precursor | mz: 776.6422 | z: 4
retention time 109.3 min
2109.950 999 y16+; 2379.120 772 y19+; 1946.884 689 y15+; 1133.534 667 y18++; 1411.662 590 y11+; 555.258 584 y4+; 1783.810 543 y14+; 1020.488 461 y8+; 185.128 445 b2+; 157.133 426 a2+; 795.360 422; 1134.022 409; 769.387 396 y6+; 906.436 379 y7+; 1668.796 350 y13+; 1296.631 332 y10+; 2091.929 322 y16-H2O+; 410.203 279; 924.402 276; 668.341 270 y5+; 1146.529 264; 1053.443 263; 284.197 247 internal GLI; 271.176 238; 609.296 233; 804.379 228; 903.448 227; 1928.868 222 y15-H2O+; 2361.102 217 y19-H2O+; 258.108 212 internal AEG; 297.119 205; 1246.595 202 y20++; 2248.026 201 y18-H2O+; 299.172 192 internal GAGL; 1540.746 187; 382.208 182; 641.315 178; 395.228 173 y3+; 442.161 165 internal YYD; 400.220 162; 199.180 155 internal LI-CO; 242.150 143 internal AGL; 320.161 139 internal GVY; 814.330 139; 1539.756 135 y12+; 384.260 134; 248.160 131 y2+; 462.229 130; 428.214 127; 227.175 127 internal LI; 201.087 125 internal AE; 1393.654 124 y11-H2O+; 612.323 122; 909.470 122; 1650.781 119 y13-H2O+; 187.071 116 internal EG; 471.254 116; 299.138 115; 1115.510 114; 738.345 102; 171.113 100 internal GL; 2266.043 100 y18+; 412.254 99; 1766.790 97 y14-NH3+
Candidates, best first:
1. IAEGAGLILGVYYDEKDYLNHTIC(cam)FTK (prob. 99%)
Modified residues: carbamidomethylation on C24
Molecular formula: C142H215N33O43S
Calculated monoisotopic mass: 3102.5372 Da
Share of listed intensity explained: 70%
Cleavages seen: 18 of 26
Protein: Cytosol aminopeptidase (g.25466, A0A1B6F785)

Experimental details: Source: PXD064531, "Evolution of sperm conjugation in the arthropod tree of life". The sample: organism: Cuerna striata; material: spermatostyles (pooled from several males); extract: SDS-PAGE gel slice, in-gel tryptic digest; fraction: gel slice 4. Protease used: trypsin. These spectra were measured on Orbitrap Fusion Lumos.